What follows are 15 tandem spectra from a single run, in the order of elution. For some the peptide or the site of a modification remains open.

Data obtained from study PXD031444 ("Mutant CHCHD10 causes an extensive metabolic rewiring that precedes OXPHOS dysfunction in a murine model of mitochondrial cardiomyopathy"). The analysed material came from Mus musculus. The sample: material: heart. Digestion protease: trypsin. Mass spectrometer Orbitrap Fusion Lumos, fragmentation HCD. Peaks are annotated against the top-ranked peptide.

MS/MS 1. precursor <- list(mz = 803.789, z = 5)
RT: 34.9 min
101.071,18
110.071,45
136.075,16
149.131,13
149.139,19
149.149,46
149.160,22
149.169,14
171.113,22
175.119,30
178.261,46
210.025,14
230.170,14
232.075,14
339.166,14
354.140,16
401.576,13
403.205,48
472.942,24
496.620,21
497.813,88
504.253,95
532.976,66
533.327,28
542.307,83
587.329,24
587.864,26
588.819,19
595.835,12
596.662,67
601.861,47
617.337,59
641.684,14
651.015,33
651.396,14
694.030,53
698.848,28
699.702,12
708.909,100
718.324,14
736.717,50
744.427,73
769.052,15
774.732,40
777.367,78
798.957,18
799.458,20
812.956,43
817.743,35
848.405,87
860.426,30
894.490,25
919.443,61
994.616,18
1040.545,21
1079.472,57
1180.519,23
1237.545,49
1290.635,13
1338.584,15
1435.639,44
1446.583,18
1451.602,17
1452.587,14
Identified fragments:
101.071  imm. Q
110.071  imm. H
136.075  imm. Y
175.119  y1
232.075  internal C(cam)A
401.576  b6³⁺
403.205  y4
472.942  b8³⁺
496.620  b9³⁺
497.813  b4²⁺
504.253  y5
533.327  b5²⁺
542.307  b10³⁺
596.662  b11³⁺
601.861  b6²⁺
617.337  y6
651.015  b12³⁺
651.396  b7²⁺
694.030  b13³⁺
708.909  b8²⁺
718.324  y14²⁺
736.717  b14³⁺
744.427  b9²⁺
774.732  b15³⁺
777.367  y7
812.956  b10²⁺
817.743  b16³⁺
848.405  y8
860.426  b17³⁺
894.490  b11²⁺
919.443  y9
994.616  b4
1040.545  b13²⁺
1079.472  y10
1180.519  y11
1237.545  y12
1338.584  y13
1435.639  y14
Assignment: (tmtpro)-K(tmtpro)AADAHVDAHYYEQNEQPTGTC(cam)AAC(cam)ITGGNR at M+1
Estimated confidence: 45%
Not ruled out: (tmtpro)-K(tmtpro)AADAHVDAHYYEQN(deam)EQPTGTC(cam)AAC(cam)ITGGNR (35%); (tmtpro)-K(tmtpro)AADAHVDAHYYEQ(deam)NEQPTGTC(cam)AAC(cam)ITGGNR (10%); (tmtpro)-K(tmtpro)AADAHVDAHYYEQNEQ(deam)PTGTC(cam)AAC(cam)ITGGNR (5%)
From protein: Adenosine kinase (Adk, P55264)

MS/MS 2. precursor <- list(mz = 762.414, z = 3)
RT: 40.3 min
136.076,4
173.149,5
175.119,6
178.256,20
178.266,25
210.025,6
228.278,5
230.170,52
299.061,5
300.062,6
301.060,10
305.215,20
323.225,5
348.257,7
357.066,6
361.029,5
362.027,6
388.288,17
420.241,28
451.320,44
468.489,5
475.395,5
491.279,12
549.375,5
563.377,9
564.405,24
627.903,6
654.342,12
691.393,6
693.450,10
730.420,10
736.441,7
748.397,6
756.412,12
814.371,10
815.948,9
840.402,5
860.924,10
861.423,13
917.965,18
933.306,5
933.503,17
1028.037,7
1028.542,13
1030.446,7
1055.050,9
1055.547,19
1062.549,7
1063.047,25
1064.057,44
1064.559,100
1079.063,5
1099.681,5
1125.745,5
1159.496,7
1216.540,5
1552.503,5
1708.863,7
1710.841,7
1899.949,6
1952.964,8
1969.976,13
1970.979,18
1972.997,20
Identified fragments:
136.076  imm. Y
305.215  whole tag
420.241  b1
451.320  y1
491.279  b2
563.377  y4²⁺
564.405  y2
627.903  y5²⁺
654.342  b3
691.393  internal EEK(tmtpro)
693.450  y3
756.412  precursor-NH3³⁺
814.371  b4
815.948  y8²⁺
860.924  b9²⁺
861.423  b9²⁺ iso1
1030.446  b6
1125.745  y4
1159.496  b7
Assignment: (tmtpro)-DAYC(cam)SEEK(tmtpro)ELK(tmtpro) at M+1
Estimated confidence: 99%
Not ruled out: n/a
Monoisotopic mass: 2283.2238 Da
From protein: Microtubule-associated protein 1B (Map1b, P14873)
Order taken from the database: S5-E6

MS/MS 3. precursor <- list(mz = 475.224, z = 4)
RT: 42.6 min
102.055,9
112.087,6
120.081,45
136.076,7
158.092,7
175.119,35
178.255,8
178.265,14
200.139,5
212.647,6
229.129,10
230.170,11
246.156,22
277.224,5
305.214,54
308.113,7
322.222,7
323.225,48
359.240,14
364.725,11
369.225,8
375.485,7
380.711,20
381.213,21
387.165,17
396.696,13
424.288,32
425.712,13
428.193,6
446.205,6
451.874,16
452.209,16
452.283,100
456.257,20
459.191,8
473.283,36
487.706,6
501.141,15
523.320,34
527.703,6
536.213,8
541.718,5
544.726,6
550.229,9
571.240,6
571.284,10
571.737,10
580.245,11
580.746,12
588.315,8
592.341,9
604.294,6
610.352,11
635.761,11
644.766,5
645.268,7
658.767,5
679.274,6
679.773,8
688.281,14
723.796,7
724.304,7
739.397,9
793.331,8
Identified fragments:
102.055  imm. E
112.087  imm. R-NH3
120.081  imm. F
136.076  imm. Y
158.092  y1-NH3
175.119  y1
229.129  y2-NH3
246.156  y2
305.214  whole tag
359.240  y3
424.288  a1
452.283  b1
456.257  y4-NH3
459.191  y7²⁺
473.283  y4
487.706  y8²⁺
523.320  b2
536.213  y9-NH3²⁺
544.726  y9²⁺
571.240  y10-H2O²⁺
571.737  y10-NH3²⁺
580.245  y10²⁺
580.746  y10²⁺ iso1
592.341  b3-H2O
610.352  b3
635.761  y11-H2O²⁺
644.766  y11²⁺
645.268  y11²⁺ iso1
679.274  y12-H2O²⁺
679.773  y12-NH3²⁺
688.281  y12²⁺
723.796  y13²⁺
724.304  y13²⁺ iso1
739.397  b4
Assignment: (tmtpro)-FASEANGYQDNIAR with a calcium ion in place of two protons (+37.947 Da) (unlocalised)
Estimated confidence: 90%
Not ruled out: n/a
From protein: Desmin (Des, P31001)

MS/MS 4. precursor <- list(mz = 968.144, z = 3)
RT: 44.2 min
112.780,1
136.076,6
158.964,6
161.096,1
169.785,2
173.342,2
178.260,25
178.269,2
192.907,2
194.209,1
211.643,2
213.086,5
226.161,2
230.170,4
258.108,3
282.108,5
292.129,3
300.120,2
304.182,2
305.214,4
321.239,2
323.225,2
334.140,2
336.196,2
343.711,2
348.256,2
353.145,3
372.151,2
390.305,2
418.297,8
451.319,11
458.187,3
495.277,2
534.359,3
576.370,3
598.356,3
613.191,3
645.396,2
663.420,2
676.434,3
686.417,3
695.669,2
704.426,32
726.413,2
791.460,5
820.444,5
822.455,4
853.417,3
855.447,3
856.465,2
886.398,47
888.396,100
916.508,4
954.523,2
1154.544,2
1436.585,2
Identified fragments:
136.076  imm. Y
226.161  y1²⁺
282.108  internal PDS-H2O
300.120  internal PDS
305.214  whole tag
372.151  internal QEN
390.305  a1
418.297  b1
451.319  y1
458.187  internal PDSAS
534.359  y2-CH4SO
576.370  b3
598.356  y2
676.434  a4
686.417  b4-H2O
704.426  b4
726.413  y3
791.460  y4-CH4SO
855.447  y4
916.508  b6
954.523  y5-CH4SO
Assignment: (tmtpro)-LGTQPDSASSTYQENYEQM(ox)K(tmtpro) at M+1
Estimated confidence: 90%
Not ruled out: n/a
Monoisotopic mass: 2900.3995 Da
From protein: Methylcrotonoyl-CoA carboxylase beta chain, mitochondrial (Mccc2, Q3ULD5)
Order taken from the database: G2-T3, P5-D6, S7-Y16

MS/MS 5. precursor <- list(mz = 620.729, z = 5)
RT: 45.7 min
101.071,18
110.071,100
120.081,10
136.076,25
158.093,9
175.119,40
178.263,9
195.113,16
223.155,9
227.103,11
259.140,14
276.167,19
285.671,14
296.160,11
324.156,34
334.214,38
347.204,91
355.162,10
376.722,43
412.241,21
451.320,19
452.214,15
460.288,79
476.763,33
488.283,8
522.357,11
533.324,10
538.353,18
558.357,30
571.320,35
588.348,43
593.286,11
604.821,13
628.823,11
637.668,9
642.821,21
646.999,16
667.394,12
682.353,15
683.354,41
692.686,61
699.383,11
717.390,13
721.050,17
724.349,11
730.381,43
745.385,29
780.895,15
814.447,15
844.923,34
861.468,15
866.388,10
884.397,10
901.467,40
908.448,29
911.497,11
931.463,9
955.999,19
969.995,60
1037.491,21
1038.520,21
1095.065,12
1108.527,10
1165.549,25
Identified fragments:
101.071  imm. Q
110.071  imm. H
136.076  imm. Y
158.093  y1-NH3
175.119  y1
195.113  internal PP
227.103  internal PE
259.140  y2-NH3
276.167  y2
285.671  y5-H2O²⁺
324.156  internal PPE
347.204  y3
355.162  internal PEQ
452.214  internal PPEQ
460.288  y4
571.320  y5-NH3
588.348  y5
593.286  b8²⁺
642.821  b9²⁺
646.999  b14³⁺
692.686  b15³⁺
699.383  y6-H2O
717.390  y6
724.349  b10²⁺
730.381  b16³⁺
780.895  b11²⁺
814.447  y7
844.923  b12²⁺
901.467  b13²⁺
911.497  y8
969.995  b14²⁺
1038.520  b15²⁺
1095.065  b16²⁺
Assignment: GC(cam)GPEK(tmtpro)DHVYLQLHHLPPEQLATR
Estimated confidence: 99%
Not ruled out: n/a
Monoisotopic mass: 3098.6045 Da
From protein: Succinate dehydrogenase [ubiquinone] flavoprotein subunit, mitochondrial (Sdha, Q8K2B3)
Order taken from the database: G1-H8

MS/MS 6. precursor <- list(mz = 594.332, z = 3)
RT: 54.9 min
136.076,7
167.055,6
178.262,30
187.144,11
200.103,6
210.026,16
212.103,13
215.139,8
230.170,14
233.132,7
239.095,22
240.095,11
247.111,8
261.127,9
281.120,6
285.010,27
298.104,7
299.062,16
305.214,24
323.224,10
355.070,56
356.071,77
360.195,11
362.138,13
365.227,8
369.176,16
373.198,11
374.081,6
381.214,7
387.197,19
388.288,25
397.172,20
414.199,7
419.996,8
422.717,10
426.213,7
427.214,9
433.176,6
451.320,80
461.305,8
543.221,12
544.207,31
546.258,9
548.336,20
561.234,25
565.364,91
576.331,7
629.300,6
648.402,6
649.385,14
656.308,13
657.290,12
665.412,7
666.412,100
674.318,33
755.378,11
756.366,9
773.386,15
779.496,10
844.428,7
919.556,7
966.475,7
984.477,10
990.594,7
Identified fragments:
187.144  internal TL-CO
200.103  b2
215.139  internal TL
233.132  internal M(ox)I-CO
247.111  internal VM(ox)
261.127  internal M(ox)I
298.104  b3-NH3
305.214  whole tag
360.195  internal VM(ox)I
362.138  internal DVM(ox)
397.172  b4-NH3
414.199  b4
433.176  internal ADVM(ox)
451.320  y1
543.221  b5-H2O
544.207  b5-NH3
548.336  y2-NH3
561.234  b5
565.364  y2
648.402  y3-H2O
649.385  y3-NH3
656.308  b6-H2O
657.290  b6-NH3
666.412  y3
674.318  b6
755.378  b7-H2O
756.366  b7-NH3
773.386  b7
779.496  y4
844.428  b8
919.556  y6-H2O
984.477  b10-H2O
990.594  y7-H2O
Assignment: QADVM(ox)IVAGTLTNK(tmtpro)
Estimated confidence: 99%
Not ruled out: n/a
Monoisotopic mass: 1779.9725 Da
From protein: NADH dehydrogenase [ubiquinone] iron-sulfur protein 7, mitochondrial (Ndufs7, Q9DC70)
Order taken from the database: Q1-A2, D3-V4, G9-T10

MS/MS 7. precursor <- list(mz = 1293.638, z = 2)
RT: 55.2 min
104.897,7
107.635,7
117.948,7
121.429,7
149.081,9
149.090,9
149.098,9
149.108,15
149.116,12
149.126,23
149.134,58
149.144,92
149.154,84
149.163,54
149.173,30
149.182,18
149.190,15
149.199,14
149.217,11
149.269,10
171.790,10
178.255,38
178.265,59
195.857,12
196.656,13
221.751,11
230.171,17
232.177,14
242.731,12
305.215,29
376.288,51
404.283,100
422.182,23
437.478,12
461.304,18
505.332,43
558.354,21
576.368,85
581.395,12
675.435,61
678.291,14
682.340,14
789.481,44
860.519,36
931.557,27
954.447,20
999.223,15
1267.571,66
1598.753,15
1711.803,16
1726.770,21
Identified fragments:
305.215  whole tag
376.288  a1
404.283  b1
422.182  y3
505.332  b2
558.354  b3-H2O
576.368  b3
675.435  b4
682.340  y5
789.481  b5
860.519  b6
931.557  b7
954.447  y8
1267.571  y11
Assignment: (tmtpro)-VTAVNAAGNSEPSEASNFISC(cam)R at M+1
Estimated confidence: 99%
Not ruled out: n/a
Monoisotopic mass: 2584.2512 Da
From protein: Titin (Ttn, A2ASS6)
Order taken from the database: G8-E11, P12-E14, A15-N17, F18-I19, S20-R22

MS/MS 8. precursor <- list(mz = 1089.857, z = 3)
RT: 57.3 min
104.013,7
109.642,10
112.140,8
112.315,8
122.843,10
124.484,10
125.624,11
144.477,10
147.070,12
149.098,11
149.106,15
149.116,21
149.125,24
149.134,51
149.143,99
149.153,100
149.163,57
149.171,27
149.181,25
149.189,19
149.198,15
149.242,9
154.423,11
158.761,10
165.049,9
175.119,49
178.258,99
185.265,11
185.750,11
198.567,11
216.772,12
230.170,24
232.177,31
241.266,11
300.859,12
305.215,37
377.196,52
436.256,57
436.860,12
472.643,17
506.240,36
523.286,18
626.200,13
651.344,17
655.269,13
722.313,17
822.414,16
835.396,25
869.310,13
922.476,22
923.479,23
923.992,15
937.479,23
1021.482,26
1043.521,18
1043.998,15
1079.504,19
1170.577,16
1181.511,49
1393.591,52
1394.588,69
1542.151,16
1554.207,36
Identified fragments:
175.119  y1
305.215  whole tag
377.196  y3
436.256  b1
506.240  y4
523.286  b2
651.344  b3
722.313  y6
822.414  b6
835.396  y7
937.479  b13²⁺
1021.482  y8
1043.521  b15²⁺
1043.998  y15²⁺
1079.504  b8
1181.511  y9
1393.591  y11
1394.588  y11 iso1
Assignment: (tmtpro)-MSQGGGQETSSSK(tmtpro)PDC(cam)WLSEEAMR at M+1
Estimated confidence: 99%
Not ruled out: n/a
Monoisotopic mass: 3265.5299 Da
From protein: Myosin light chain kinase 3 (Mylk3, Q3UIZ8)
Order taken from the database: Q7-E8, S10-K13, P14-D15, S19-E20, A22-M23

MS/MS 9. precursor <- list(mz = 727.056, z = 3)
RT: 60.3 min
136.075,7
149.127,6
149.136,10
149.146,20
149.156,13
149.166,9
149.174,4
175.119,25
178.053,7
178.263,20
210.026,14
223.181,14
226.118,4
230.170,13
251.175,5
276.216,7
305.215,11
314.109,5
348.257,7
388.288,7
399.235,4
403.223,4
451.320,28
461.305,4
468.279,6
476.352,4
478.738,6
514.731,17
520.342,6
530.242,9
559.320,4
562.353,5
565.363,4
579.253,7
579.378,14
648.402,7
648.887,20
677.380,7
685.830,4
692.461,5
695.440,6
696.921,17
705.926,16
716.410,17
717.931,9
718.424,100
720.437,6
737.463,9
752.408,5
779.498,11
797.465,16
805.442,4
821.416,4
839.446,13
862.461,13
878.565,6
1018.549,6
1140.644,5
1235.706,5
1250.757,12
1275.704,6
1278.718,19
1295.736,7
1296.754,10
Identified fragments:
136.075  imm. Y
175.119  y1
305.215  whole tag
399.235  y8²⁺
461.305  b2
520.342  a3
677.380  b4
797.465  y8
805.442  b6
862.461  b7
Assignment: (tmtpro)-VGSEAGGLDAGYPQLAAAAR at M+1
Estimated confidence: 80%
Not ruled out: n/a

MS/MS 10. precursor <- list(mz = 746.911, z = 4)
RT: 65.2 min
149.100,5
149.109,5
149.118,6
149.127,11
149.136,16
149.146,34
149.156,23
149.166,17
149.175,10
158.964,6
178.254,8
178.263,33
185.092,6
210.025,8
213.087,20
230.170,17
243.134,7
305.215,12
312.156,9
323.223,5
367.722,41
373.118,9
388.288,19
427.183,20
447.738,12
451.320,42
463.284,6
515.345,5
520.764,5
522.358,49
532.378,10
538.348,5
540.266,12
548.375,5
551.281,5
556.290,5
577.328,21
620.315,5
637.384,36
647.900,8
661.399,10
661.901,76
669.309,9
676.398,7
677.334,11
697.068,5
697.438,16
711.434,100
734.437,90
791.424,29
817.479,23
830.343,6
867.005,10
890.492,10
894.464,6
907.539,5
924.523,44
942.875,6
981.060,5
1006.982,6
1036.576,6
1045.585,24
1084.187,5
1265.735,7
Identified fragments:
185.092  internal PD-CO
213.087  internal PD
243.134  internal LE
305.215  whole tag
312.156  internal VPD
367.722  y4²⁺
373.118  internal C(cam)PD
427.183  internal PDVD
447.738  y5²⁺
451.320  y1
463.284  b2
522.358  y2
532.378  internal VK(tmtpro)
540.266  internal PDVDL
577.328  b3
637.384  y3
661.901  b7²⁺
669.309  internal PDVDLE
676.398  b4
711.434  b8²⁺
734.437  y4
791.424  b5
817.479  b10²⁺
867.005  b11²⁺
890.492  b6
894.464  y5
924.523  b12²⁺
981.060  b13²⁺
1036.576  b14-H2O²⁺
1045.585  b14²⁺
Assignment: (tmtpro)-GTNVDVK(tmtpro)VPDVDLEC(cam)PDAK(tmtpro) at M+1
Estimated confidence: 99%
Not ruled out: n/a
Monoisotopic mass: 2982.6154 Da
From protein: AHNAK nucleoprotein (Ahnak, E9Q616)
Order taken from the database: G1-T2, P9-D10

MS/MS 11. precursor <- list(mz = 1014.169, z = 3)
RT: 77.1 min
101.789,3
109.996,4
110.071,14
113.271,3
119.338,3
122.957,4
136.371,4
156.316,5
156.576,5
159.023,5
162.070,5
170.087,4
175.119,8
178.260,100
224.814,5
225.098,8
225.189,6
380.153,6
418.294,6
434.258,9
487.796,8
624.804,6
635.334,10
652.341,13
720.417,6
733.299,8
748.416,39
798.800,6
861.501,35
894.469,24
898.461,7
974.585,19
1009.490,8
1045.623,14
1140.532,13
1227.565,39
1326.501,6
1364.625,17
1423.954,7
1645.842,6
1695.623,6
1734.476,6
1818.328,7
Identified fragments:
110.071  imm. H
175.119  y1
225.098  internal HS
434.258  b1
635.334  b3
652.341  y6
720.417  a4
748.416  b4
861.501  b5
894.469  y8
974.585  b6
1009.490  y9
1045.623  b7
1140.532  y10
1227.565  y11
1364.625  y12
Assignment: (tmtpro)-ENSLILAGGDC(cam)QLHSMDLETGAFTR at M+1
Estimated confidence: 98%
Not ruled out: n/a
Monoisotopic mass: 3038.4762 Da
From protein: THO complex subunit 6 homolog (Thoc6, Q5U4D9)
Order taken from the database: N2-S3, G8-L13, L18-E19, T20-T24

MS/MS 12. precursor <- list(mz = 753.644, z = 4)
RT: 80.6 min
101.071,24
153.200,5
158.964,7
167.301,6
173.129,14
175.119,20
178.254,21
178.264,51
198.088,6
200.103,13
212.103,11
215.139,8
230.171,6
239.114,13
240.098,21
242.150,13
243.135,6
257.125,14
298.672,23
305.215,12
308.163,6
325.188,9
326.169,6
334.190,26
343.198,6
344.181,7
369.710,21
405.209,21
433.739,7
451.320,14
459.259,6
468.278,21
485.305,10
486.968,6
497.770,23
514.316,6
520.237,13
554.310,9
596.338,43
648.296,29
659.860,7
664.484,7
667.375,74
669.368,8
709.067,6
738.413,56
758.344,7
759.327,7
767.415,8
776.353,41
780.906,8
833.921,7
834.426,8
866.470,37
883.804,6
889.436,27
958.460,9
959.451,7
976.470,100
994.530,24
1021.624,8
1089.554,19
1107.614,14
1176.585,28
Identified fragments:
101.071  imm. Q
175.119  y1
200.103  internal QA
215.139  internal TL
242.150  internal QL
243.135  internal LE
257.125  internal QQ
305.215  whole tag
325.188  internal LQT-H2O
326.169  internal TLE-H2O
343.198  internal LQT
344.181  internal TLE
405.209  y3
468.278  b1
520.237  y4
596.338  b2
648.296  y5
667.375  b3
738.413  b4
758.344  y6-H2O
759.327  y6-NH3
776.353  y6
866.470  b5
889.436  y7
958.460  y8-H2O
959.451  y8-NH3
976.470  y8
994.530  b6
1089.554  y9
1107.614  b7
1176.585  y10
Assignment: (tmtpro)-YQAAQQLQTLEQQSISLQQDTER at M+1
Estimated confidence: 98%
Not ruled out: n/a
Monoisotopic mass: 3009.5328 Da
Order taken from the database: Q8-Q13, T21-E22

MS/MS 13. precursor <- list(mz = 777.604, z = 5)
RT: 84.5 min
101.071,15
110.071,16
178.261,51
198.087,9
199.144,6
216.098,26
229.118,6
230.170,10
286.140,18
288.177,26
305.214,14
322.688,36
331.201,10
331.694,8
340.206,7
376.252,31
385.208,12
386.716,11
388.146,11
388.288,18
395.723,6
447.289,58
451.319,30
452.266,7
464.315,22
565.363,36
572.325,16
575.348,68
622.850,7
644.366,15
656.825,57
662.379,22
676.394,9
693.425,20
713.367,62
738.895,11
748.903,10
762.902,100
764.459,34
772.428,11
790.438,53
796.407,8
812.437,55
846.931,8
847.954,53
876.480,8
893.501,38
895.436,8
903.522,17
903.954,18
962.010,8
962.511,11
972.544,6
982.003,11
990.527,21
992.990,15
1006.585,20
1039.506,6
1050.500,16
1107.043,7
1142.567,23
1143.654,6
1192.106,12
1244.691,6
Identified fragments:
101.071  imm. Q
110.071  imm. H
286.140  internal IGD
305.214  whole tag
376.252  b1
447.289  b2
451.319  y1
565.363  y2
572.325  y7²⁺
622.850  y8²⁺
676.394  y3-NH3
693.425  y3
764.459  y4
876.480  y5-NH3
893.501  y5
1006.585  y6
1143.654  y7
1244.691  y8
Assignment: (tmtpro)-AAIAN(deam)LC(cam)IGDLITAIDGEDTSSMTHLEAQNK(tmtpro) at M+2
Estimated confidence: 65%
Not ruled out: (tmtpro)-AAIANLC(cam)IGDLITAIDGEDTSSMTHLEAQNK(tmtpro) at M+3 (25%)
From protein: PDZ and LIM domain protein 1 (Pdlim1, O70400)

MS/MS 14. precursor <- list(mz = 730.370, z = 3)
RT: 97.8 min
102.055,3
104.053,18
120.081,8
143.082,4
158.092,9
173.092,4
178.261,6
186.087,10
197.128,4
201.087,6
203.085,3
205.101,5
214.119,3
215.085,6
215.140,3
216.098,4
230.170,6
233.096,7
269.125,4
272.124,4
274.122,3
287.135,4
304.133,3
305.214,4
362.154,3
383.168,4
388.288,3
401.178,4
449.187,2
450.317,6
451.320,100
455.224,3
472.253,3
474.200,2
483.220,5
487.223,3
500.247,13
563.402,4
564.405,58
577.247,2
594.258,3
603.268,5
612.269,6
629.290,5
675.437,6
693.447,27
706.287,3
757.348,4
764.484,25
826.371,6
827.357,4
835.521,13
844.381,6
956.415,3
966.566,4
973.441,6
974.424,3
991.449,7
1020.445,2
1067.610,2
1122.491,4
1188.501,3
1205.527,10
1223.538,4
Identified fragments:
102.055  imm. E
104.053  imm. M
120.081  imm. F
143.082  internal AA
158.092  a2
173.092  internal AT
186.087  b2
201.087  internal AE
203.085  internal MA
205.101  internal MT-CO
214.119  internal NV
215.085  internal MT-H2O
216.098  internal TN
233.096  internal MT
269.125  b3-H2O
272.124  internal AAE
274.122  internal MAA
287.135  b3
304.133  internal TMA
305.214  whole tag
383.168  b4-H2O
401.178  b4
451.320  y1
472.253  a5
483.220  b5-NH3
500.247  b5
564.405  y2
612.269  b6-NH3
629.290  b6
675.437  y3-H2O
693.447  y3
757.348  b7
764.484  y4
826.371  b8-H2O
827.357  b8-NH3
835.521  y5
844.381  b8
966.566  y6
973.441  b9-H2O
974.424  b9-NH3
991.449  b9
1067.610  y7
1122.491  b10
1205.527  b11-H2O
1223.538  b11
Assignment: NATNVEQSFMTMAAEIK(tmtpro)
Estimated confidence: 99%
Not ruled out: n/a
Monoisotopic mass: 2188.0829 Da
From protein: Ras-related protein Rab-1A (Rab1a, P62821)
Order taken from the database: N1-A2

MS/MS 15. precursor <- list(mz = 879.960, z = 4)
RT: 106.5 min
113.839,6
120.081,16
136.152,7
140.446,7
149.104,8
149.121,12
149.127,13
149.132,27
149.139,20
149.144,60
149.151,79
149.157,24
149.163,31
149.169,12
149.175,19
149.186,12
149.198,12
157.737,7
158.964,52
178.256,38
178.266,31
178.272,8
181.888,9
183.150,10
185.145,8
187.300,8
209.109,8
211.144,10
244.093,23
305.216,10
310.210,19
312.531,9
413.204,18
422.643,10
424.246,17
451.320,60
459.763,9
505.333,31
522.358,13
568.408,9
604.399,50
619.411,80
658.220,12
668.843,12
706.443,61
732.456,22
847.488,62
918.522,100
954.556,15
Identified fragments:
120.081  imm. F
183.150  internal PL-CO
211.144  internal PL
244.093  internal QD
305.216  whole tag
310.210  y3²⁺
413.204  internal PLSD
451.320  y1
505.333  b2
522.358  y2
604.399  b3
619.411  y3
706.443  y4
732.456  b4
847.488  b5
918.522  b6
954.556  y6
Assignment: (tmtpro)-SLVQDAPLSDC(cam)TETIEGLAEQTFSPAK(tmtpro) at M+1
Estimated confidence: 90%
Not ruled out: n/a
Monoisotopic mass: 3514.7998 Da
From protein: Alpha-adducin (Add1, E9Q1K3)
Order taken from the database: S1-L2, P7-Q21, T22-F23